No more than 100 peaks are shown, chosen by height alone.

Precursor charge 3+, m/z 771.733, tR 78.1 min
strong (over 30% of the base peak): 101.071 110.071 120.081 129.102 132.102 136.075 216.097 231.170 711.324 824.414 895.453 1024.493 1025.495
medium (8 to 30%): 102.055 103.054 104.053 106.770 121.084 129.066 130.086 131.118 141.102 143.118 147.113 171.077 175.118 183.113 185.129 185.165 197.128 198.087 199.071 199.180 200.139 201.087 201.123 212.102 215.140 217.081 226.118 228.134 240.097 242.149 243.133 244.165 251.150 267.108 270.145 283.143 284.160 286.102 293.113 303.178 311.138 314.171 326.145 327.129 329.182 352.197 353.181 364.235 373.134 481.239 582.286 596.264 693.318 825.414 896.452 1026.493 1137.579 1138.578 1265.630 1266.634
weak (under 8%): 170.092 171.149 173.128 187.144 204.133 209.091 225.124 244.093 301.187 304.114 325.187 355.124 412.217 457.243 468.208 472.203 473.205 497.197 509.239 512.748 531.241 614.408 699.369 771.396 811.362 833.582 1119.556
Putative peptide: TLHETELAELQSQISDTSVVL (very strong, 99%)
Mods: none | Intensity explained: 44% | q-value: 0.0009 | Protein's organism: Mus musculus | Termini: one end was not made by the enzyme
Assignments: 132.102 y1 | 231.170 y2 | 215.140 b2 | 352.197 b3 | 481.239 b4 | 582.286 b5 | 711.324 b6 | 824.414 b7 | 895.453 b8 | 1024.493 b9 | 512.748 b9++ | 1137.579 b10 | 1265.630 b11 | 197.128 b2-H2O | 693.318 b6-H2O | 1119.556 b10-H2O | 187.144 a2 | 286.102 int SDT-H2O | 304.114 int SDT | 314.171 int ELA | 329.182 int LQS | 457.243 int LQSQ | 497.197 int HETE | 101.071 Q immonium | 102.055 E immonium | 110.071 H immonium | 825.414 b7 M+1 | 896.452 b8 M+1 | 1025.495 b9 M+1 | 1026.493 b9 M+2 | 1138.578 b10 M+1 | 1266.634 b11 M+1

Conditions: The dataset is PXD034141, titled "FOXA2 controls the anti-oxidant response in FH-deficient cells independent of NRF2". This sample is of Mus musculus origin. Conditions of this sample: strain: Fh1-/- clone 1 cell line; material: cells; genotype: Fh1 knockout; time: 48 hours culture; extract: RIME immunoprecipitation, on-bead tryptic digest. Proteins were digested with trypsin. The peptide ions were fragmented by HCD; the mass spectrometer was Q Exactive HF.